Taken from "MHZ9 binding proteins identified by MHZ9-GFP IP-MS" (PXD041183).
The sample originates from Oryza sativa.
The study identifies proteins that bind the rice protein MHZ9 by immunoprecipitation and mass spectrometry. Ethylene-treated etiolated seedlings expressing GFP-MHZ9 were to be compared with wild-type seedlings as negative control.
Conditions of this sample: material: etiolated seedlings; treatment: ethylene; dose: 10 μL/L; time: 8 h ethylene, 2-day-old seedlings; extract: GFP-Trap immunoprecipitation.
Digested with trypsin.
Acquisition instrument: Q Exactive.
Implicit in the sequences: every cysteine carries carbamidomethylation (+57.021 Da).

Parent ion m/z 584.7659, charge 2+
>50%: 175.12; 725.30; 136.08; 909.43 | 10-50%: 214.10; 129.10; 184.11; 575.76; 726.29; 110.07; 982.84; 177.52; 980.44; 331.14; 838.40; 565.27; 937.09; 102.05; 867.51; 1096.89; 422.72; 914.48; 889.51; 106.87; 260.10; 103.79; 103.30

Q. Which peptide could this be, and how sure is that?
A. QMAICGGFER
Confidence in the match: 0.99

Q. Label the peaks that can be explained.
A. y1 (175.12) | y5 (565.27) | y6 (725.30) | y7 (838.40) | y8 (909.43) | b2 (260.10) | b3 (331.14) | precursor-H2O^2+ (575.76) | imm E (102.05)